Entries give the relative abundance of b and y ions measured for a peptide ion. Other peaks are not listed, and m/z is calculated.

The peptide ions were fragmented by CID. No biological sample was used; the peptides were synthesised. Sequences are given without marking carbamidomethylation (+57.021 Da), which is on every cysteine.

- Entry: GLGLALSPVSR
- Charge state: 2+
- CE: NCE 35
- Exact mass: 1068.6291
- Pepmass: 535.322
m=171.1128 h=3 b2
m=228.1343 h=13 b3
m=262.1510 h=2 y2
m=341.2183 h=23 b4
m=412.2554 h=48 b5
m=421.7584 h=4 y8^2
m=450.2691 h=11 y9^2
m=458.2722 h=43 y4
m=506.8111 h=9 y10^2
m=525.3395 h=62 b6
m=545.3042 h=100 y5
m=612.3715 h=26 b7
m=658.3882 h=79 y6
m=729.4254 h=85 y7
m=808.4927 h=2 b9
m=842.5094 h=2 y8
m=895.5247 h=2 b10
m=899.5309 h=9 y9
//

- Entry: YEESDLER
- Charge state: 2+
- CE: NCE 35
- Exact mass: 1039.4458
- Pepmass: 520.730
m=175.1190 h=3 y1
m=266.6399 h=3 y4^2
m=293.1132 h=39 b2
m=304.1616 h=3 y2
m=417.2456 h=6 y3
m=422.1558 h=10 b3
m=439.1985 h=1 y7^2
m=509.1878 h=3 b4
m=532.2725 h=6 y4
m=619.3046 h=23 y5
m=624.2148 h=3 b5
m=748.3472 h=100 y6
m=866.3414 h=2 b7
m=877.3898 h=8 y7
//

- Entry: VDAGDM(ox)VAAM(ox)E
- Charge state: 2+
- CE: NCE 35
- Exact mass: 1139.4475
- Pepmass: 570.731
m=215.1026 h=4 b2
m=295.0958 h=46 y2
m=343.1612 h=12 b4
m=366.1329 h=54 y3
m=437.1701 h=100 y4
m=458.1881 h=17 b5
m=536.2385 h=42 y5
m=605.2236 h=29 b6
m=683.2739 h=12 y6
m=704.2920 h=96 b7
m=775.3291 h=67 b8
m=798.3008 h=17 y7
m=846.3662 h=58 b9
m=855.3223 h=8 y8
m=926.3594 h=8 y9
m=993.4016 h=42 b10
//

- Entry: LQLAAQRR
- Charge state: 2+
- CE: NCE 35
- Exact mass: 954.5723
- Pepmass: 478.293
m=175.1190 h=64 y1
m=242.1499 h=100 b2
m=301.1801 h=9 y5^2
m=331.2201 h=4 y2
m=355.2340 h=26 b3
m=357.7221 h=26 y6^2
m=391.2376 h=2 b7^2
m=421.7514 h=28 y7^2
m=426.2711 h=17 b4
m=459.2786 h=15 y3
m=497.3082 h=9 b5
m=530.3157 h=34 y4
m=601.3528 h=19 y5
m=625.3668 h=4 b6
m=714.4370 h=19 y6
m=781.4679 h=51 b7
//

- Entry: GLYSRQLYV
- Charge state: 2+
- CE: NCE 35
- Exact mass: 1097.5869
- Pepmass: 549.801
m=281.1496 h=22 y2
m=289.1583 h=1 b5^2
m=334.1761 h=2 b3
m=394.2336 h=2 y3
m=409.7296 h=5 b7^2
m=421.2082 h=1 b4
m=464.7480 h=11 y7^2
m=491.2613 h=100 b8^2
m=521.2900 h=3 y8^2
m=522.2922 h=3 y4
m=577.3093 h=3 b5
m=678.3933 h=2 y5
m=705.3679 h=4 b6
m=765.4254 h=5 y6
m=818.4519 h=42 b7
m=928.4887 h=3 y7
m=981.5153 h=8 b8
//

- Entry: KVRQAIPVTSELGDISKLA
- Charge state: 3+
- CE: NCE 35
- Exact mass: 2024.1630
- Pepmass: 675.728
m=203.1390 h=2 y2
m=331.2340 h=3 y3
m=348.7294 h=9 b6^2
m=397.2558 h=2 b7^2
m=418.2660 h=4 y4
m=446.7900 h=8 b8^2
m=497.3138 h=6 b9^2
m=516.7822 h=2 y10^2
m=531.3501 h=8 y5
m=540.8298 h=5 b10^2
m=567.3060 h=2 y11^2
m=583.3674 h=4 b5
m=605.3511 h=16 b11^2
m=616.8403 h=2 y12^2
m=646.3770 h=84 y6
m=661.8932 h=39 b12^2
m=665.3666 h=10 y13^2
m=690.4039 h=5 b13^2
m=696.4515 h=19 b6
m=703.3985 h=19 y7
m=747.9174 h=20 b14^2
m=757.4272 h=1 y15^2
m=793.5043 h=1 b7
m=804.4594 h=31 b15^2
m=816.4825 h=12 y8
m=821.4565 h=2 y16^2
m=847.9754 h=42 b16^2
m=892.5727 h=4 b8
m=899.5071 h=1 y17^2
m=912.0229 h=100 b17^2
m=945.5251 h=3 y9
m=949.0413 h=4 y18^2
m=968.5649 h=13 b18^2
m=993.6204 h=2 b9
m=1032.5571 h=4 y10
m=1133.6049 h=5 y11
m=1329.7261 h=2 y13
//

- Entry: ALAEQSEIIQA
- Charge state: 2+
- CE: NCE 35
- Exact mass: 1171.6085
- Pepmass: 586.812
m=185.1284 h=5 b2
m=218.1135 h=32 y2
m=256.1656 h=5 b3
m=331.1976 h=32 y3
m=385.2082 h=9 b4
m=444.2816 h=25 y4
m=513.2667 h=32 b5
m=573.3243 h=15 y5
m=600.2988 h=5 b6
m=660.3563 h=12 y6
m=729.3414 h=38 b7
m=788.4149 h=8 y7
m=842.4254 h=89 b8
m=917.4575 h=5 y8
m=955.5095 h=100 b9
//

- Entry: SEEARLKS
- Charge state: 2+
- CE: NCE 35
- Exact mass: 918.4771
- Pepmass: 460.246
m=217.0819 h=100 b2
m=234.1448 h=8 y2
m=287.1350 h=3 b5^2
m=343.6770 h=3 b6^2
m=346.1245 h=20 b3
m=347.2289 h=33 y3
m=352.2085 h=49 y6^2
m=407.7245 h=75 b7^2
m=417.1616 h=66 b4
m=503.3300 h=10 y4
m=573.2627 h=23 b5
m=574.3671 h=43 y5
m=686.3468 h=72 b6
m=703.4097 h=90 y6
m=814.4418 h=7 b7
//

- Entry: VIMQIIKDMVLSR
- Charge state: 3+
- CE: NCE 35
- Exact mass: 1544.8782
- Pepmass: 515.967
m=175.1190 h=2 y1
m=213.1598 h=7 b2
m=237.6554 h=2 y4^2
m=262.1510 h=12 y2
m=375.2350 h=54 y3
m=413.7646 h=2 b7^2
m=424.7366 h=6 y7^2
m=471.2781 h=13 b8^2
m=472.2588 h=3 b4
m=474.3035 h=26 y4
m=481.2786 h=6 y8^2
m=536.7983 h=12 b9^2
m=537.8206 h=5 y9^2
m=585.3429 h=3 b5
m=586.3325 h=54 b10^2
m=601.8499 h=8 y10^2
m=605.3439 h=2 y5
m=642.8746 h=16 b11^2
m=667.3702 h=100 y11^2
m=686.3906 h=8 b12^2
m=698.4269 h=8 b6
m=720.3709 h=6 y6
m=723.9122 h=11 y12^2
m=941.5488 h=10 b8
m=1072.5894 h=8 b9
m=1074.6340 h=2 y9
//

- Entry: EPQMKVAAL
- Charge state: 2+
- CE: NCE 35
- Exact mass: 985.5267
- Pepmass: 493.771
m=203.1390 h=97 y2
m=274.1761 h=27 y3
m=355.1612 h=3 b3
m=373.2445 h=42 y4
m=380.7229 h=58 y7^2
m=428.2233 h=33 b8^2
m=429.2493 h=6 y8^2
m=501.3395 h=100 y5
m=632.3800 h=58 y6
m=760.4386 h=9 y7
m=855.4393 h=12 b8
//

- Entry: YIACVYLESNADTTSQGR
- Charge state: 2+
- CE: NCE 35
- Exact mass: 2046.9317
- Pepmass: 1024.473
m=348.1918 h=2 b3
m=360.1990 h=5 y3
m=447.2310 h=23 y4
m=508.2224 h=3 b4
m=518.7363 h=1 y10^2
m=548.2787 h=24 y5
m=607.2908 h=19 b5
m=649.3264 h=35 y6
m=721.3313 h=5 y13^2
m=764.3533 h=53 y7
m=770.3542 h=32 b6
m=835.3904 h=35 y8
m=850.8809 h=12 y15^2
m=883.4382 h=28 b7
m=886.3994 h=16 y16^2
m=942.9415 h=1 y17^2
m=949.4333 h=39 y9
m=1012.4808 h=39 b8
m=1036.4653 h=100 y10
m=1099.5128 h=11 b9
m=1165.5079 h=77 y11
m=1213.5558 h=10 b10
m=1278.5920 h=55 y12
m=1284.5929 h=30 b11
m=1399.6199 h=19 b12
m=1441.6554 h=77 y13
m=1500.6675 h=13 b13
m=1540.7238 h=16 y14
m=1601.7152 h=15 b14
m=1688.7472 h=4 b15
m=1700.7544 h=6 y15
m=1771.7915 h=4 y16
m=1816.8058 h=10 b16
m=1873.8273 h=2 b17
//

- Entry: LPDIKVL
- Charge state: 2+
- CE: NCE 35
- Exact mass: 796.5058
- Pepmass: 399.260
m=132.1019 h=4 y1
m=211.1441 h=7 b2
m=231.1703 h=2 y2
m=326.1711 h=3 b3
m=333.7129 h=5 b6^2
m=342.7182 h=100 y6^2
m=359.2653 h=2 y3
m=439.2551 h=1 b4
m=472.3493 h=3 y4
m=567.3501 h=3 b5
m=587.3763 h=20 y5
m=666.4185 h=7 b6
m=684.4291 h=20 y6
//

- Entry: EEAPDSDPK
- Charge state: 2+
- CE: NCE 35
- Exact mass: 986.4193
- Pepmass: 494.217
m=244.1656 h=56 y2
m=259.0925 h=6 b2
m=330.1296 h=94 b3
m=359.1925 h=19 y3
m=365.1743 h=31 y7^2
m=429.6956 h=12 y8^2
m=446.2245 h=25 y4
m=561.2515 h=25 y5
m=629.2413 h=6 b6
m=658.3043 h=100 y6
m=729.3414 h=19 y7
m=744.2682 h=12 b7
//

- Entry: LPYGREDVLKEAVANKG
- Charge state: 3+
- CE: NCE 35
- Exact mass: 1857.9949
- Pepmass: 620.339
m=195.1108 h=3 y4^2
m=204.1343 h=5 y2
m=211.1441 h=5 b2
m=244.6450 h=1 y5^2
m=280.1635 h=1 y6^2
m=318.1772 h=5 y3
m=374.2074 h=3 b3
m=389.2143 h=19 y4
m=408.7323 h=18 y8^2
m=416.2034 h=12 b7^2
m=465.2744 h=19 y9^2
m=488.2827 h=18 y5
m=514.8086 h=58 y10^2
m=522.2797 h=8 b9^2
m=559.3198 h=39 y6
m=572.3220 h=19 y11^2
m=586.3271 h=51 b10^2
m=587.3300 h=8 b5
m=636.8433 h=3 y12^2
m=650.8484 h=54 b11^2
m=686.3670 h=46 b12^2
m=688.3624 h=63 y7
m=714.8939 h=9 y13^2
m=716.3726 h=7 b6
m=735.9012 h=62 b13^2
m=743.4046 h=12 y14^2
m=771.4197 h=61 b14^2
m=816.4574 h=39 y8
m=824.9363 h=57 y15^2
m=828.4412 h=100 b15^2
m=831.3995 h=59 b7
m=873.4626 h=47 y16^2
m=892.4887 h=1 b16^2
m=929.5414 h=4 y9
m=930.4680 h=42 b8
m=1028.6099 h=4 y10
m=1043.5520 h=62 b9
m=1171.6470 h=5 b10
//